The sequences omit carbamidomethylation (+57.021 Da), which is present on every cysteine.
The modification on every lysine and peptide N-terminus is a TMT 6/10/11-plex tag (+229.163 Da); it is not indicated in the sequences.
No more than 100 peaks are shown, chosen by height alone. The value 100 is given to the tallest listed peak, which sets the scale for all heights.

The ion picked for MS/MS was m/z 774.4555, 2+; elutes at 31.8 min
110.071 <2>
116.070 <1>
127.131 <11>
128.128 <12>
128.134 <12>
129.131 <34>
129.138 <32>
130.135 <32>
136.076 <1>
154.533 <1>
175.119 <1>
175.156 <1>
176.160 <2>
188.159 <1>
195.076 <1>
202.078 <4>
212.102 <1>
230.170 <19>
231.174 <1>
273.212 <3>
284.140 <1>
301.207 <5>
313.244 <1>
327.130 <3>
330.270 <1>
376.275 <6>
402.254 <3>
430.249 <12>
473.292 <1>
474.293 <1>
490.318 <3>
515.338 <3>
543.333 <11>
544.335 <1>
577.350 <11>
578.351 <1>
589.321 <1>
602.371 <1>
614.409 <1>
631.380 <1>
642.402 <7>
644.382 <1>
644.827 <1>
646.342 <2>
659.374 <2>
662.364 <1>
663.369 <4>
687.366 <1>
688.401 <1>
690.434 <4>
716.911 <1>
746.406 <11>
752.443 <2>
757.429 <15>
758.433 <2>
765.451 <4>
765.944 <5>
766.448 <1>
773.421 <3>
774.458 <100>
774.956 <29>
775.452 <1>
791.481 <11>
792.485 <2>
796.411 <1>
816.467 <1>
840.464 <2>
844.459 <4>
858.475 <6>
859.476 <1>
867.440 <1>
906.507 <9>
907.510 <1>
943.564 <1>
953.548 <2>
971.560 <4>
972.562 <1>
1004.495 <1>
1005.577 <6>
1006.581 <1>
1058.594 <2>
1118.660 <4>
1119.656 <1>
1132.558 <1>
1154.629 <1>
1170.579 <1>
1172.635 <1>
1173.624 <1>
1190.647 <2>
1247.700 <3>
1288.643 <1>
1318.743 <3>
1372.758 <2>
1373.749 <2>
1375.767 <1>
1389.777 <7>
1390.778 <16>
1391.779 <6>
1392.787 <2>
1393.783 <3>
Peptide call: AELVN(+0.98)TISNK - 99%
Elemental formula: C62[13C]8H120N14[15N]2O22
Cleavages seen: 9 of 9
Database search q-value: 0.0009
Residues the ladder does not order: none
Peak identities: 127.131 -> tag reporter, 128.128 -> tag reporter, 128.134 -> tag reporter, 129.131 -> tag reporter, 129.138 -> tag reporter, 130.135 -> tag reporter, 230.170 -> cleaved tag, 231.174 -> cleaved tag isotope, 273.212 -> a1+, 301.207 -> b1+, 376.275 -> y1+, 402.254 -> a2+, 430.249 -> b2+, 473.292 -> y2-NH3+, 474.293 -> y2-NH3+ isotope, 490.318 -> y2+, 515.338 -> a3+, 543.333 -> b3+, 544.335 -> b3+ isotope, 577.350 -> y3+, 578.351 -> y3+ isotope, 614.409 -> a4+, 642.402 -> b4+, 690.434 -> y4+, 757.429 -> b5+, 758.433 -> b5+ isotope, 765.451 -> precursor-H2O++, 765.944 -> precursor-NH3++, 766.448 -> precursor-NH3++ isotope, 774.458 -> precursor++, 774.956 -> precursor++ isotope, 775.452 -> precursor++ 2nd isotope, 791.481 -> y5+, 792.485 -> y5+ isotope, 840.464 -> b6-H2O+, 858.475 -> b6+, 859.476 -> b6+ isotope, 906.507 -> y6+, 907.510 -> y6+ isotope, 943.564 -> a7+, 953.548 -> b7-H2O+, 971.560 -> b7+, 972.562 -> b7+ isotope, 1005.577 -> y7+, 1006.581 -> y7+ isotope, 1058.594 -> b8+, 1118.660 -> y8+, 1119.656 -> y8+ isotope, 1154.629 -> b9-H2O+, 1172.635 -> b9+, 1247.700 -> y9+

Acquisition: In terms of species, the sample is from Chryseobacterium sp. P567. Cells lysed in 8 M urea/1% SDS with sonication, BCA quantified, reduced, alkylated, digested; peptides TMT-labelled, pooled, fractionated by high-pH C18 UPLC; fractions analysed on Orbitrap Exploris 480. Recorded for this sample: strain: WX1; material: cells; time: 24 h; medium: doxycycline degradation medium. enzyme=trypsin. The measurements used Orbitrap Exploris 480 as the mass spectrometer and HCD for fragmentation.